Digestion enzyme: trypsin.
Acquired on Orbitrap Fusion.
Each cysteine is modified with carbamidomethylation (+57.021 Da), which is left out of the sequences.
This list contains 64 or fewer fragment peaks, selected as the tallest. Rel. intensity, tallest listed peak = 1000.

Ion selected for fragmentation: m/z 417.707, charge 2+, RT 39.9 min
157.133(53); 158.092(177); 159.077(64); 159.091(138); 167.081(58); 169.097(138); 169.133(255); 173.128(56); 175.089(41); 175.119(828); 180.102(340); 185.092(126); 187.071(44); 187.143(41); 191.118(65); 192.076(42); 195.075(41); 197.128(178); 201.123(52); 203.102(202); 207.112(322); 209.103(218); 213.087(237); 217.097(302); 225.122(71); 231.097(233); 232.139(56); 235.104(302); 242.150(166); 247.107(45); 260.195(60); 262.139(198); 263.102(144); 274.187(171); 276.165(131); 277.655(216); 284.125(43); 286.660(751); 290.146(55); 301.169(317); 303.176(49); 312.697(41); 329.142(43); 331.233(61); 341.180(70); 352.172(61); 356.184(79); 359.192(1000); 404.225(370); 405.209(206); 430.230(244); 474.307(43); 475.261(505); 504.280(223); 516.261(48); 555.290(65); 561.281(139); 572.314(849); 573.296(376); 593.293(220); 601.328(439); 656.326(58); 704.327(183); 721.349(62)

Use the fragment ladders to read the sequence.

For the precursor at m/z 417.707 in charge state 2+, the neutral mass is 833.399 Da.

From a start of water plus a proton (19.018), the y ions read from the C-terminal end:
y1 175.119: +156.101 = R
y2 303.176: +128.057 = Q
y3 404.225: +101.049 = T
y4 475.261: +71.036 = A
y5 572.314: +97.053 = P
Interval from the last y ion to the full peptide (MH+): 262.09 = a mass that would fit D + F, or M + M

Combined: <262.09>PATQR. These steps give only the mass of each gap.

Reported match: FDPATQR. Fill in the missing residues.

The gap of 262.09 is FD, calculated 262.095.
The peptide's calculated mass is 833.403 Da.

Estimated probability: 0.99
Labelled peaks: 158.092 y1-NH3 | 175.119 y1 | 235.104 a2 | 263.102 b2 | 277.655 y5-H2O(2+) | 284.125 internal DPA | 286.660 y5(2+) | 303.176 y2 | 404.225 y3 | 475.261 y4 | 555.290 y5-NH3 | 572.314 y5
Probably mixed in: IQYAPDK [z=2] - 242.150 b2 | 262.139 y2 | 359.192 y3 | 405.209 b3 | 430.230 y4 | 593.293 y5 | 721.349 y6